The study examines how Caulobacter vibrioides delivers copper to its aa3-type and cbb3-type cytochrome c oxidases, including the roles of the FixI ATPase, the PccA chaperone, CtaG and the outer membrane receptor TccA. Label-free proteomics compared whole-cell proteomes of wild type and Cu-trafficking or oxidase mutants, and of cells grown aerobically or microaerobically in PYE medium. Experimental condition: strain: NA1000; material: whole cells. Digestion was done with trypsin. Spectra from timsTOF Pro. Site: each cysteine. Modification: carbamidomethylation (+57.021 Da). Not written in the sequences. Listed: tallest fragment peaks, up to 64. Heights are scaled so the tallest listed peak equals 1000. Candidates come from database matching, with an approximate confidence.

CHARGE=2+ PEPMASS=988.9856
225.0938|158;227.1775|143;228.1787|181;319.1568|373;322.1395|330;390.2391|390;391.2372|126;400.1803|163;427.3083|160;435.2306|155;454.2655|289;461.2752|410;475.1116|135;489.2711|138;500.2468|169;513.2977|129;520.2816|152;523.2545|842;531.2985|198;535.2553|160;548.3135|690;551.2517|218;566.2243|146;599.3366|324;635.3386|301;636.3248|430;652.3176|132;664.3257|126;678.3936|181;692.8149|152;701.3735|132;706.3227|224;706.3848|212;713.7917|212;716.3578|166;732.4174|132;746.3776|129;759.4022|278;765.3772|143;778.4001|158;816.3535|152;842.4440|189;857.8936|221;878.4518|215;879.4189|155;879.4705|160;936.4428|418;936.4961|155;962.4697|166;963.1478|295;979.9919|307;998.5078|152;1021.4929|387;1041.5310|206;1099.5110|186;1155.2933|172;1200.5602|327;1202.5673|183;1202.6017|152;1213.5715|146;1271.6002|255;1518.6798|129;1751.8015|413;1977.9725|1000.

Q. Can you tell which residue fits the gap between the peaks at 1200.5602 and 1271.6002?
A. They sit 71.0400 apart, and that matches alanine (A) (residue mass 71.0371).

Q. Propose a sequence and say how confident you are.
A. LIYASSAATYGDGALGFDGK (secure, 99%)

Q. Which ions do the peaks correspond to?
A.
* 227.1775 = b_2
* 319.1568 = y_3
* 322.1395 = int YAS
* 390.2391 = b_3
* 461.2752 = b_4
* 523.2545 = y_5
* 548.3135 = b_5
* 635.3386 = b_6
* 636.3248 = y_6
* 706.3227 = y_15-H2O++
* 706.3848 = b_7
* 746.3776 = y_8-H2O
* 759.4022 = b_8-H2O
* 878.4518 = b_9
* 879.4189 = y_9
* 936.4428 = y_10
* 979.9919 = parent-H2O++
* 1041.5310 = b_10
* 1099.5110 = y_11
* 1200.5602 = y_12
* 1213.5715 = b_12
* 1271.6002 = y_13

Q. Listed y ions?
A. y3, y5, y6, y9, y10, y11, y12 and y13.

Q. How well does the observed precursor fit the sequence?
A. Using the theoretical m/z of 988.9836, one obtains an error of +2.0 ppm.

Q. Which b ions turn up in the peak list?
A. b2, b3, b4, b5, b6, b7, b9, b10 and b12.